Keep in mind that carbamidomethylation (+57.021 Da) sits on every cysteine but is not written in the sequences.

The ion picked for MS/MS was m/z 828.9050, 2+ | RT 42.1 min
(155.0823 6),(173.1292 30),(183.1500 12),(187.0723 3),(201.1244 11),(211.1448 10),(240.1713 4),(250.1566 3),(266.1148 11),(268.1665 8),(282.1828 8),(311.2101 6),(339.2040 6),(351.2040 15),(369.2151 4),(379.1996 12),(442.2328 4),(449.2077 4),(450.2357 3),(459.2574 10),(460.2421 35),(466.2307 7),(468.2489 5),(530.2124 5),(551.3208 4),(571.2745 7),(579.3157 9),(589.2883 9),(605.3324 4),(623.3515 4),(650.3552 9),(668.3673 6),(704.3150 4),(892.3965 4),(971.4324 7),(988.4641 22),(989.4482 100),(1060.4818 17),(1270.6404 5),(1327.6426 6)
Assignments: 155.0823 internal-GP, 173.1292 a2, 183.1500 internal-PL-28, 187.0723 internal-EG, 201.1244 b2, 211.1448 internal-PL, 268.1665 internal-GPL, 282.1828 internal-PLA, 339.2040 internal-GPLA, 369.2151 internal-LAPS, 442.2328 y4-18, 460.2421 y4, 466.2307 b5-18, 530.2124 internal-PSTDE, 571.2745 y5-18, 579.3157 b6-18, 589.2883 y5, 650.3552 b7-18, 668.3673 b7, 704.3150 y6, 892.3965 y8, 971.4324 y9-18, 989.4482 y9, 1060.4818 y10, 1270.6404 y12, 1327.6426 y13
Shortlist: {"SLEGPLAPSTDEPSQ[+0.9840]K": "confident"}
Modifications: deamidation on Q15; Elemental formula: C70H113N17O29; Calculated mass: 1655.7890 Da; Bonds covered: 9 of 15; Source protein: Kelch-like protein 6 (KLHL6, Q8WZ60); Taxon: Homo sapiens; Observed mass: 1655.795 Da; Stretches of unproven order: S1-L2, P5-L6, S9-T10, P13-K16

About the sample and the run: Species of origin: Homo sapiens. The peptides result from digestion with trypsin. How were the ions fragmented? By HCD.